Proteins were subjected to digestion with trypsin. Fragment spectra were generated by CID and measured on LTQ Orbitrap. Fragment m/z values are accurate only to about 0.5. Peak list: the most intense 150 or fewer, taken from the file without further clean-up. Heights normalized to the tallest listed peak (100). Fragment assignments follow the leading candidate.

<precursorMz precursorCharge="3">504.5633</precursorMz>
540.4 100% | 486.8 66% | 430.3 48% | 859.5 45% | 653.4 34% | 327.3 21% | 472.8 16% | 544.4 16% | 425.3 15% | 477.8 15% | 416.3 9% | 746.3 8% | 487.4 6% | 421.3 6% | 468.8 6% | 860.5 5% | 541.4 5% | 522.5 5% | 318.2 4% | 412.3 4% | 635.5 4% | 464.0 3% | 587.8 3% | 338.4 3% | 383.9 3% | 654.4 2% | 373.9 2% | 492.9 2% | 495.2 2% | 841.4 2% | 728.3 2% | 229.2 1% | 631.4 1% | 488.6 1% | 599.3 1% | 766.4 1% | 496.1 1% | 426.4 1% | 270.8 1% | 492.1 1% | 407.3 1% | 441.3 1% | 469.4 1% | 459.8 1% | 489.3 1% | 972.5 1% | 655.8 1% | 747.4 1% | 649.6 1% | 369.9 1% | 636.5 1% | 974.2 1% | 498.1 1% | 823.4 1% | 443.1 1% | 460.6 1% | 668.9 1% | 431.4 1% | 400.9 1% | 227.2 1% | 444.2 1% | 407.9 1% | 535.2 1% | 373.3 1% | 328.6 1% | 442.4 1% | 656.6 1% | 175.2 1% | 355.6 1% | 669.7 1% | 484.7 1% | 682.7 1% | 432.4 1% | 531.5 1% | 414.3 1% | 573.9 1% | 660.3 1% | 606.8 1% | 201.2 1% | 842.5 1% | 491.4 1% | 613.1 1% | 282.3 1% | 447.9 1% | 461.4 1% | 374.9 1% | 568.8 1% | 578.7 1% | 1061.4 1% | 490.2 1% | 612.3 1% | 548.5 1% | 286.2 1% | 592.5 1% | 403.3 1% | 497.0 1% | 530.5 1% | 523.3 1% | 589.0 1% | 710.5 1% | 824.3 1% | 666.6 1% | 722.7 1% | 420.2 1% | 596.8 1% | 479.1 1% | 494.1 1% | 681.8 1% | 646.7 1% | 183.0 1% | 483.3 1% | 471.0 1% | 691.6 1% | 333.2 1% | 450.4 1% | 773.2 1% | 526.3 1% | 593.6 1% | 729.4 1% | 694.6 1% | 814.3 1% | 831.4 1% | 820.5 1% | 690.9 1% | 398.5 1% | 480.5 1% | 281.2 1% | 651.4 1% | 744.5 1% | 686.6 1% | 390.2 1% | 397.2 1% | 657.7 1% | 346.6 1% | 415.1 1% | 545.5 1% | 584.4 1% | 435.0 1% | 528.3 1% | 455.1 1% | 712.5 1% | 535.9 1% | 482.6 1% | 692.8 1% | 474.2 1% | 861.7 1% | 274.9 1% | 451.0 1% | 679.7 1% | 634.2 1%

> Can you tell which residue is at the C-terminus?
Residue: arginine (R).

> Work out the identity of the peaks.
ion	m/z
y2	338.4
y3	425.3
y4	540.4
y5	653.4
y5^2+	327.3
y6^2+	383.9
b7	746.3
b7^2+	373.9
b8	859.5
b8^2+	430.3
b9^2+	486.8
b11^2+	587.8
y5-H2O	635.5
b8-H2O^2+	421.3
b9-H2O^2+	477.8
b5 or b10^2+	544.4
y3 isotope	426.4
y4 isotope	541.4
y5-H2O isotope	636.5
y5 isotope	654.4
b7 isotope	747.4
b8 isotope	860.5

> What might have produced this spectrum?
GDHFSSDIIDSYR [0.99]

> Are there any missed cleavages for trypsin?
Zero missed sites.